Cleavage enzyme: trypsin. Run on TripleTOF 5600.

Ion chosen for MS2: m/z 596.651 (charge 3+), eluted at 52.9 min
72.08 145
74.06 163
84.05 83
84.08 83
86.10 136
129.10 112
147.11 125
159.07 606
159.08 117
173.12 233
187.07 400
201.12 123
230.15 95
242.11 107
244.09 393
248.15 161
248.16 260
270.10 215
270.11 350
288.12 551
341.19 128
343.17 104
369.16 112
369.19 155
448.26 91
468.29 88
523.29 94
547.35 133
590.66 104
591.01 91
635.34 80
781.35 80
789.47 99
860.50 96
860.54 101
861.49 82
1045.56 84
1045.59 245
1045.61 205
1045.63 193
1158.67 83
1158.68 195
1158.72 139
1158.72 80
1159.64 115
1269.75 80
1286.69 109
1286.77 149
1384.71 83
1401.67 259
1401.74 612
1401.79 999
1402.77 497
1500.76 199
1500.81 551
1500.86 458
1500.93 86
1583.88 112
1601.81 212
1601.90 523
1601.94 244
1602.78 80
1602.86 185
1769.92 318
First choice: DATVDQLGQANKVTVTK (prob. 99%)
Molecular formula: C75H130N22O28 | Calculated mass: 1786.9425 Da | Bonds covered: 12 of 16 | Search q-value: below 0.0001 | Observed mass: 1786.931 Da
Fragment annotation: 147.11 y1, 74.06 y1²⁺, 248.16 y2, 448.26 y4, 547.35 y5, 789.47 y7, 860.50 y8, 1045.59 y10, 523.29 y10²⁺, 1158.68 y11, 1286.77 y12, 1401.79 y13, 1500.86 y14, 1601.90 y15, 187.07 b2, 288.12 b3, 129.10 y1-H2O, 230.15 y2-H2O, 1269.75 y12-NH3, 635.34 y12-NH3²⁺, 1384.71 y13-NH3, 1583.88 y15-H2O, 270.11 b3-H2O, 369.19 b4-H2O, 159.07 a2, 590.66 precursor-H2O³⁺, 201.12 internal-TV, 244.09 internal-DQ, 72.08 V immonium, 84.05 Q-NH3 immonium, 84.08 K-NH3 immonium, 86.10 L/I immonium